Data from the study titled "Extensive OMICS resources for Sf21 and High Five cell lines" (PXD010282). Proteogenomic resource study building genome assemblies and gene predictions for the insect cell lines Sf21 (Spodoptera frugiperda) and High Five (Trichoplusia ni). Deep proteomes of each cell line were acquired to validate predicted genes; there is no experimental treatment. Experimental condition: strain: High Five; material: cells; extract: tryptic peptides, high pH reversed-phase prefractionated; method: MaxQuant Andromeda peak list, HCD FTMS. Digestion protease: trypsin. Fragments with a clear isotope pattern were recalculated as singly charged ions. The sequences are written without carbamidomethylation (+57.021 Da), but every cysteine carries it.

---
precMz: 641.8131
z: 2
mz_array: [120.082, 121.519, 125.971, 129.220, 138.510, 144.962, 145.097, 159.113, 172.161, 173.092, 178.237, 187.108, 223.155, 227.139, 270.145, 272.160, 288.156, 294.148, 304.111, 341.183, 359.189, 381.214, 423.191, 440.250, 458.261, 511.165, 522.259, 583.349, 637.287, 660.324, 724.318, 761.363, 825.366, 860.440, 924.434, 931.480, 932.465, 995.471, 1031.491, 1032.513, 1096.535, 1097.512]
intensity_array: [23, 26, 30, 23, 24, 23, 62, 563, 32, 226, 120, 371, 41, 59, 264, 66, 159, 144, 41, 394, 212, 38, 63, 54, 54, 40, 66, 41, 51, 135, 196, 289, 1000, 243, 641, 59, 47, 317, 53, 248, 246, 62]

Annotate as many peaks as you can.
  294.148 y2
  423.191 y3
  522.259 y4
  637.287 y5
  724.318 y6
  825.366 y7
  924.434 y8
  995.471 y9
  187.108 b2
  288.156 b3
  359.189 b4
  458.261 b5
  761.363 b8
  860.440 b9
  660.324 y6-CH4SO
  270.145 b3-H2O
  341.183 b4-H2O
  440.250 b5-H2O
  159.113 a2
  145.097 int(TA-CO)
  173.092 int(TA)
  272.160 int(VTA)

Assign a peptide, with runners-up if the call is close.
1) SVTAVTSDVEM(+15.99)K [0.99]